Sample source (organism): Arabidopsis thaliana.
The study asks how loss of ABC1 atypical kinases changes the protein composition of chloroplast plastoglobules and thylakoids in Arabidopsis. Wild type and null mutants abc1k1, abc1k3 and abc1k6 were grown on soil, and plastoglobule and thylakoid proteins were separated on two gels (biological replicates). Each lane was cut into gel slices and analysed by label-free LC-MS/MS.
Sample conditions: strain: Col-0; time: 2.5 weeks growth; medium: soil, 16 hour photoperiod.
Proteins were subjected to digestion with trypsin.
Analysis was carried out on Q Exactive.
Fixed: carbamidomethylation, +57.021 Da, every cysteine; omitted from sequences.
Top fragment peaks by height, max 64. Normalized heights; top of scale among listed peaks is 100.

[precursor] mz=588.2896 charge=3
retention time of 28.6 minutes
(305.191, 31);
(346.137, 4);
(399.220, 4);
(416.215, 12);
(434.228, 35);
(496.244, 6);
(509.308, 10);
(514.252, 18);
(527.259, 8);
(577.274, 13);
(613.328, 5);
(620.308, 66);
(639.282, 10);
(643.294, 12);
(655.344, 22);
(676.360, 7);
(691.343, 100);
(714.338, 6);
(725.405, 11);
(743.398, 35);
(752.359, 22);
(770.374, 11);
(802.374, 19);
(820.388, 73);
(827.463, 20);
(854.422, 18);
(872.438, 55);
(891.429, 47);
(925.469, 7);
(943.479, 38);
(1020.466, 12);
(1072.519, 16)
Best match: KTPVTTDEAEAWESAK - 0.90
Mods: none
Elemental formula: C76H119N19O29
Theoretical neutral mass: 1761.8421 Da
Measured neutral mass: 1761.847 Da
Residues the ladder does not order: K1-D7, E13-K16
Fragment matches:
(305.191, 31) = n/a;
(346.137, 4) = n/a;
(399.220, 4) = n/a;
(416.215, 12) = y4-H2O;
(434.228, 35) = y4;
(496.244, 6) = n/a;
(509.308, 10) = b5-H2O;
(514.252, 18) = internal PVTTD;
(527.259, 8) = n/a;
(577.274, 13) = n/a;
(613.328, 5) = n/a;
(620.308, 66) = y5;
(639.282, 10) = n/a;
(643.294, 12) = internal PVTTDE;
(655.344, 22) = n/a;
(676.360, 7) = n/a;
(691.343, 100) = y6;
(714.338, 6) = n/a;
(725.405, 11) = n/a;
(743.398, 35) = b7;
(752.359, 22) = n/a;
(770.374, 11) = n/a;
(802.374, 19) = y7-H2O;
(820.388, 73) = y7;
(827.463, 20) = n/a;
(854.422, 18) = b8-H2O;
(872.438, 55) = b8;
(891.429, 47) = y8;
(925.469, 7) = b9-H2O;
(943.479, 38) = b9;
(1020.466, 12) = y9;
(1072.519, 16) = b10